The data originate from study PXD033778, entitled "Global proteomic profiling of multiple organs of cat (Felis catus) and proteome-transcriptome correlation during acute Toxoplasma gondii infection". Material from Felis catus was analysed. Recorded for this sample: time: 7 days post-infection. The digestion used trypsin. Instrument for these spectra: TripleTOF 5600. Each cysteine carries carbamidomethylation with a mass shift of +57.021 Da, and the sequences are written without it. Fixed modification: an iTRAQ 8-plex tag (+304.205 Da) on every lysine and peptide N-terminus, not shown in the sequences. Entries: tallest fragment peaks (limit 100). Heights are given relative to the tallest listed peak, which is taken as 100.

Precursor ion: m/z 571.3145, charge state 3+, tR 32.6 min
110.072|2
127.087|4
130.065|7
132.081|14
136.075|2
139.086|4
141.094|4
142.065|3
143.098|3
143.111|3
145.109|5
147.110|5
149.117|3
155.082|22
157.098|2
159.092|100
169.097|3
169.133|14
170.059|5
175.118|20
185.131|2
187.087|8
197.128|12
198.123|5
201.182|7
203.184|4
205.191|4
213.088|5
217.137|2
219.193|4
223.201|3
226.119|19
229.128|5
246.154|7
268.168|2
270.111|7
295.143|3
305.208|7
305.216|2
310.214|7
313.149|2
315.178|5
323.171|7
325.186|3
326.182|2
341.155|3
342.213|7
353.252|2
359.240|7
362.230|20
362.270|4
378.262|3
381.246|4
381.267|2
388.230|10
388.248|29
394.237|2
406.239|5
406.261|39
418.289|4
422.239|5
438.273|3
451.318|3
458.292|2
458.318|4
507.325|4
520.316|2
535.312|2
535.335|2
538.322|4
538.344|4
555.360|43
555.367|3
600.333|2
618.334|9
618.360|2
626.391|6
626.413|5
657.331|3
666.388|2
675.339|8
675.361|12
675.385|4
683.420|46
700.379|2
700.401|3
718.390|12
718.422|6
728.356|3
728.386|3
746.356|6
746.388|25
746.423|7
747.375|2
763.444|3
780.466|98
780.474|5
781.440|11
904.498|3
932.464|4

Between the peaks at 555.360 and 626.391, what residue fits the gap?
Spacing 71.031 -> alanine (A), residue mass 71.037.

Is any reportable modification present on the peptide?
No modifications to list.

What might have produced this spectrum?
TPDGAWPGAPVLAR
Reliability: almost certain
Competing matches: none found

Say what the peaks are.
- y1, 175.118
- y2, 246.154
- y3, 359.240
- y5, 555.360
- y6, 626.391
- y7, 683.420
- y7^2+, 342.213
- y8, 780.474
- b1, 406.261
- b3, 618.334
- b4, 675.361
- b5, 746.388
- b6, 932.464
- y2-NH3, 229.128
- y5-NH3, 538.344
- y7-NH3, 666.388
- y8-NH3, 763.444
- b3-H2O, 600.333
- b5-H2O, 728.386
- a1, 378.262
- int. PG-CO, 127.087
- int. PG, 155.082
- int. AP, 169.097
- int. PV-CO, 169.133
- int. PV, 197.128
- int. PD, 213.088
- int. PGA, 226.119
- int. PDG, 270.111
- int. PVL, 310.214
- int. PGAP, 323.171
- int. GAPV, 325.186
- int. APVL, 381.246
- int. PGAPV, 422.239
- Imm-W, 159.092

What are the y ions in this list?
y1, y2, y3, y5, y6, y7 and y8.

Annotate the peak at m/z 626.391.
The ion at m/z 626.391 is y6, corresponding to the last 6 residues (APVLAR), charge 1+.

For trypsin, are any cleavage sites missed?
Count: 0.

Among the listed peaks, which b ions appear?
b1, b3, b4, b5 and b6.